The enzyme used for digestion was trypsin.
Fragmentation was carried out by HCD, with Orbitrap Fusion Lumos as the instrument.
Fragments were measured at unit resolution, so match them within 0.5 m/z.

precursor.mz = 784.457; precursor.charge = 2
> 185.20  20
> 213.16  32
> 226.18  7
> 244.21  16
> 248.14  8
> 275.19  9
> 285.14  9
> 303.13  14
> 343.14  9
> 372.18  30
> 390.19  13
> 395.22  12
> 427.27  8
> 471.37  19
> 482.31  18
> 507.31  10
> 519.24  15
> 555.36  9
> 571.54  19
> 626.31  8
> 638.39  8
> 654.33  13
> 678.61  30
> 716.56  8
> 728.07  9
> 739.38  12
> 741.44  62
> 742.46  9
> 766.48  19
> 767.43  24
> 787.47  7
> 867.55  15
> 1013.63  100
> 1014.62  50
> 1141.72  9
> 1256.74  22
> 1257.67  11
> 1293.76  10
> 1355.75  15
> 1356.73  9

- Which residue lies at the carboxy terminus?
  K = lysine.

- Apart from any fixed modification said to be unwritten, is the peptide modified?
  No, none to report.

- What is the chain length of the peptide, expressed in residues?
  It has 15 residues.

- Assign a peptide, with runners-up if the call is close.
  IVVDKPEAGAEALKK [0.99]

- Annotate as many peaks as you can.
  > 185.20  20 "a2"
> 213.16  32 "b2"
> 226.18  7 "?"
> 244.21  16 "?"
> 248.14  8 "?"
> 275.19  9 "y2"
> 285.14  9 "?"
> 303.13  14 "?"
> 343.14  9 "?"
> 372.18  30 "?"
> 390.19  13 "?"
> 395.22  12 "?"
> 427.27  8 "b4"
> 471.37  19 "?"
> 482.31  18 "?"
> 507.31  10 "y10++"
> 519.24  15 "?"
> 555.36  9 "b5"
> 571.54  19 "y11++"
> 626.31  8 "?"
> 638.39  8 "b13-H2O++"
> 654.33  13 "?"
> 678.61  30 "y13++"
> 716.56  8 "y7"
> 728.07  9 "y14++"
> 739.38  12 "?"
> 741.44  62 "?"
> 742.46  9 "?"
> 766.48  19 "?"
> 767.43  24 "?"
> 787.47  7 "y8"
> 867.55  15 "?"
> 1013.63  100 "y10"
> 1014.62  50 "y10 M+1"
> 1141.72  9 "y11"
> 1256.74  22 "y12"
> 1257.67  11 "y12 M+1"
> 1293.76  10 "b13"
> 1355.75  15 "y13"
> 1356.73  9 "y13 M+1"

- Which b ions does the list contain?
  b2, b4, b5 and b13.

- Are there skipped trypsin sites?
  Missed cleavages: 1; C-terminal to K14.